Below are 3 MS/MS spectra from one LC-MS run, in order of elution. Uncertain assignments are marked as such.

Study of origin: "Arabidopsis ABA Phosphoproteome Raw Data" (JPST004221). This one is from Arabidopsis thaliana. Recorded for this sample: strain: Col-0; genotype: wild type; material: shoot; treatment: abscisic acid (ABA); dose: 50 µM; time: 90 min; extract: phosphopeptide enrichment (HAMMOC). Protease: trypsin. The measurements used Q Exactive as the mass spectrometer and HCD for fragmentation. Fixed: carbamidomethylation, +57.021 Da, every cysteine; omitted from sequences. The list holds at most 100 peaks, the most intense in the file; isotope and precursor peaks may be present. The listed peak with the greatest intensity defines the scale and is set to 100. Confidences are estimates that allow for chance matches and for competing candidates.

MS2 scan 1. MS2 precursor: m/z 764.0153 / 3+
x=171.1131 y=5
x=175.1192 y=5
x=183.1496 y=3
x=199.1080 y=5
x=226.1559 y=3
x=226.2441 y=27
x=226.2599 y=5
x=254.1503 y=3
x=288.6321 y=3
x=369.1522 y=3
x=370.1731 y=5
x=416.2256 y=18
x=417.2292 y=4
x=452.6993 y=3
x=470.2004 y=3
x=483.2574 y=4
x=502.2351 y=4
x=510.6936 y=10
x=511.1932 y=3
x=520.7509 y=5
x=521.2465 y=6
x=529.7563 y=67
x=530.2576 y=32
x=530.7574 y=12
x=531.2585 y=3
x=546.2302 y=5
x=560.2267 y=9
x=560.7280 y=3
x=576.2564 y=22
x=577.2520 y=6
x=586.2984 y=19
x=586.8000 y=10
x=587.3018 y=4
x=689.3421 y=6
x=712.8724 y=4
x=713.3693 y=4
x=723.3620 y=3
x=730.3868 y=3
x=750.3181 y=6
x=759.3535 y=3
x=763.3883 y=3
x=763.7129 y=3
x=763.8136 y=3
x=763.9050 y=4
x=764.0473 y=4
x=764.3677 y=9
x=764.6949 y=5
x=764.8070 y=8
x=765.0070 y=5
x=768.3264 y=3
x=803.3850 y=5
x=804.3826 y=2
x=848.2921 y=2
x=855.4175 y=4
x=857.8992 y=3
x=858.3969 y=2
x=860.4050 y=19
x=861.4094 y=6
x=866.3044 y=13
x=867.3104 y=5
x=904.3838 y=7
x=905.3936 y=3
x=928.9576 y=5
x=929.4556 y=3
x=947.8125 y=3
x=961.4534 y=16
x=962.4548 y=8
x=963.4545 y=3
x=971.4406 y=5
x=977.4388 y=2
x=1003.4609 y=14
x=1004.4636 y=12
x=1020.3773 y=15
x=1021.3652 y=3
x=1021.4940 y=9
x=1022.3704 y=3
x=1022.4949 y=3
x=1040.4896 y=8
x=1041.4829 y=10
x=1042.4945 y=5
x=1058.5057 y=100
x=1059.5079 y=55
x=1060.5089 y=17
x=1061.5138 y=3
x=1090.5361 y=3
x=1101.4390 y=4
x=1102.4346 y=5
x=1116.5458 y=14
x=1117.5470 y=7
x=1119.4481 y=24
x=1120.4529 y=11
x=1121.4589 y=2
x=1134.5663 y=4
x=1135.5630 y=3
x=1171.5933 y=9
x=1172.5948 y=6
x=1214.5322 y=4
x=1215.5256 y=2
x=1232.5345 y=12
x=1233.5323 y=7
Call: GGGSGATS(ph)PNPGVLPTGNICPSGR
Posterior probability: 0.80
Competing matches: GGGSGAT(ph)SPNPGVLPTGNICPSGR, 0.15
The doubt is over which residue is modified.
Ions assigned for the leading candidate: 171.11 int PT-CO | 175.12 y(1) | 199.11 int PT | 254.15 int PGV | 288.63 y(5)(2+) | 369.15 b(6)-H2O | 370.17 int PTGN | 416.23 y(4) | 417.23 y(4) isotope | 470.20 b(7)-H2O | 483.26 int PTGNI | 520.75 y(10)-H2O(2+) | 521.25 y(10)-NH3(2+) | 529.76 y(10)(2+) | 530.26 y(10)(2+) isotope | 530.76 y(10)(2+) 2nd isotope | 531.26 y(10)(2+) 3rd isotope | 576.26 y(5) | 586.30 y(11)(2+) | 586.80 y(11)(2+) isotope | 587.30 y(11)(2+) 2nd isotope | 689.34 y(6) | 712.87 y(14)(2+) | 713.37 y(14)(2+) isotope | 768.33 b(10)-H3PO4 | 803.39 y(7) | 804.38 y(7) isotope | 848.29 b(10)-H2O | 860.41 y(8) | 861.41 y(8) isotope | 866.30 b(10) | 867.31 b(10) isotope | 961.45 y(9) | 962.45 y(9) isotope | 963.45 y(9) 2nd isotope | 1020.38 b(12) | 1040.49 y(10)-H2O | 1041.48 y(10)-NH3 | 1042.49 y(10)-NH3 isotope | 1058.51 y(10) | 1059.51 y(10) isotope | 1060.51 y(10) 2nd isotope | 1061.51 y(10) 3rd isotope | 1101.44 b(13)-H2O | 1102.43 b(13)-H2O isotope | 1119.45 b(13) | 1120.45 b(13) isotope | 1121.46 b(13) 2nd isotope | 1171.59 y(11) | 1172.59 y(11) isotope | 1214.53 b(14)-H2O | 1215.53 b(14)-H2O isotope | 1232.53 b(14) | 1233.53 b(14) isotope

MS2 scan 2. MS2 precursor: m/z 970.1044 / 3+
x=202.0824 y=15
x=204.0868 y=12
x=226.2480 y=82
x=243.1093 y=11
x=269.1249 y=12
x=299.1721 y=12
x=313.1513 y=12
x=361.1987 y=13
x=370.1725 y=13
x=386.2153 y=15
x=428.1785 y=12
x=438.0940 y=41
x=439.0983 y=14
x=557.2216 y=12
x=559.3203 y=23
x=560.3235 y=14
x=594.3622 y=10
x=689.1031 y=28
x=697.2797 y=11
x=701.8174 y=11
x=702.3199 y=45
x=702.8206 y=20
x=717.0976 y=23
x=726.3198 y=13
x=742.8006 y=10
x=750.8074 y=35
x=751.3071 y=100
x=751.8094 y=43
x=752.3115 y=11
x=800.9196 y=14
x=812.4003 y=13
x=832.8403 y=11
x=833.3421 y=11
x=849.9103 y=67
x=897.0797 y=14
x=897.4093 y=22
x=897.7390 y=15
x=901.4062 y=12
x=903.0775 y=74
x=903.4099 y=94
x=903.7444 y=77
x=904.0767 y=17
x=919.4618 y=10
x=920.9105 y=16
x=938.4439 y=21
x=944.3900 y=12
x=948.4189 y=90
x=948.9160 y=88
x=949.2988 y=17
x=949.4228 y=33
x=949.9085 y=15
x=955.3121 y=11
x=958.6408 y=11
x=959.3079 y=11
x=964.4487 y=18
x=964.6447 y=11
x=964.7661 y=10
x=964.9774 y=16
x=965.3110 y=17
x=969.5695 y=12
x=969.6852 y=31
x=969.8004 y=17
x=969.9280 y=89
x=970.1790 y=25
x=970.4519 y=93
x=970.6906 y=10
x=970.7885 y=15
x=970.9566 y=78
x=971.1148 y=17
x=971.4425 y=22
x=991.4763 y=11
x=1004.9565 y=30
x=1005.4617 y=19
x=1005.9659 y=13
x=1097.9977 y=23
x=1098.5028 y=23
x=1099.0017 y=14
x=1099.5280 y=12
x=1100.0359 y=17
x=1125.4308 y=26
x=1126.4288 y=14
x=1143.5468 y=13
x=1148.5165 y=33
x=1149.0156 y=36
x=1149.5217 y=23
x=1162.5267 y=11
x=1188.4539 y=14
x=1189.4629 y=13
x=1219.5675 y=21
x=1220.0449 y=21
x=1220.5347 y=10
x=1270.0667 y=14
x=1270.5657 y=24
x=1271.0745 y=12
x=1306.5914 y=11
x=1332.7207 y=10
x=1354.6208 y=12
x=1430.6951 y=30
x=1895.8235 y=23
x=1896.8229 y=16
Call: SNPATNEWIPATEEDFDSESSSKPNR
Posterior probability: 0.90
Ions assigned: 202.08 b(2) | 370.17 b(4) | 386.22 y(3) | 697.28 b(7)-NH3 | 903.08 y(24)(3+) | 903.41 y(24)(3+) isotope | 903.74 y(24)(3+) 2nd isotope | 904.08 y(24)(3+) 3rd isotope | 948.42 y(17)(2+) | 948.92 y(17)(2+) isotope | 949.42 y(17)(2+) 2nd isotope | 991.48 y(9) | 1004.96 y(18)(2+) | 1005.46 y(18)(2+) isotope | 1005.97 y(18)(2+) 2nd isotope | 1098.00 y(19)(2+) | 1098.50 y(19)(2+) isotope | 1099.00 y(19)(2+) 2nd isotope | 1162.53 y(20)(2+) | 1270.07 y(22)(2+) | 1270.57 y(22)(2+) isotope | 1271.07 y(22)(2+) 2nd isotope | 1895.82 y(17) | 1896.82 y(17) isotope

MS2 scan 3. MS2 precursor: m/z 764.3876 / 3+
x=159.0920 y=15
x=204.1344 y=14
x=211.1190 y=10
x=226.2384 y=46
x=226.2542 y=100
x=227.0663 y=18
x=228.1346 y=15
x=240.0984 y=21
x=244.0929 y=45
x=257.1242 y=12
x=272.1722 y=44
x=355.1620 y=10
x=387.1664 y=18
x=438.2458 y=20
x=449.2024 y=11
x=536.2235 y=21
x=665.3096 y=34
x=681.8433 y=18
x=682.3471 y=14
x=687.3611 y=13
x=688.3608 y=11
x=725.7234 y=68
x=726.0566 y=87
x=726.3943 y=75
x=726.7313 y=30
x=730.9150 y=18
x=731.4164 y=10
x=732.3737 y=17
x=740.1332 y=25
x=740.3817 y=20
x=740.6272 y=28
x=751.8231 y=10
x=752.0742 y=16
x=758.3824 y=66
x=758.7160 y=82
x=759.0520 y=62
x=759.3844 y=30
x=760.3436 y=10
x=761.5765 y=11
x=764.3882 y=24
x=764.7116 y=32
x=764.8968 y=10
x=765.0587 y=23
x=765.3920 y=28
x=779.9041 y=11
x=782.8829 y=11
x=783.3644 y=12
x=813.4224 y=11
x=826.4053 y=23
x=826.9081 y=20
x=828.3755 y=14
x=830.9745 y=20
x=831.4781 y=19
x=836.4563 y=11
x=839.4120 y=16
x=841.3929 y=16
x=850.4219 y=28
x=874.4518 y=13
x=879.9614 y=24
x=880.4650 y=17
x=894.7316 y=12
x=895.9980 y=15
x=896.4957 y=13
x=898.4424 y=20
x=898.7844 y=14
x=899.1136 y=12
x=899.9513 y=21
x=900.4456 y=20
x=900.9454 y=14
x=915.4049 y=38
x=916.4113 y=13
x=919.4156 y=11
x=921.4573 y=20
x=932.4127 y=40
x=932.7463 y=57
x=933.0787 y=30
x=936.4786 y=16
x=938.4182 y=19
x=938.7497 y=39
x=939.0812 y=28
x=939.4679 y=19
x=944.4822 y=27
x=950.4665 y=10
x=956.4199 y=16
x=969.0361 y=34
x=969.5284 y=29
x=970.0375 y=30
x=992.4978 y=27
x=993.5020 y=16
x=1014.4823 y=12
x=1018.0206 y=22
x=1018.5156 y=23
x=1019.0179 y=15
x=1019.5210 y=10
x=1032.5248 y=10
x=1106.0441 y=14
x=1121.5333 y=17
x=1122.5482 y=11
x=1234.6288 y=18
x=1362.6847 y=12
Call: QQFESIARPTLEIEIPS(ph)PR
Posterior probability: 0.99
Ions assigned: 240.10 b(2)-NH3 | 257.12 b(2) | 272.17 y(2) | 387.17 b(3)-NH3 | 438.25 y(4)-H3PO4 | 536.22 y(4) | 730.92 y(13)-H3PO4(2+) | 731.42 y(13)-H3PO4(2+) isotope | 758.38 prec-H2O(3+) | 758.72 prec-H2O(3+) isotope | 759.05 prec-H2O(3+) 2nd isotope | 759.38 prec-H2O(3+) 3rd isotope | 760.34 y(6)-H2O | 764.39 prec(3+) | 779.90 y(13)(2+) | 830.97 y(15)-H3PO4(2+) | 831.48 y(15)-H3PO4(2+) isotope | 879.96 y(15)(2+) | 880.47 y(15)(2+) isotope | 944.48 y(16)(2+) | 969.04 y(17)-H3PO4(2+) | 1018.02 y(17)(2+) | 1018.52 y(17)(2+) isotope | 1019.02 y(17)(2+) 2nd isotope | 1019.52 y(17)(2+) 3rd isotope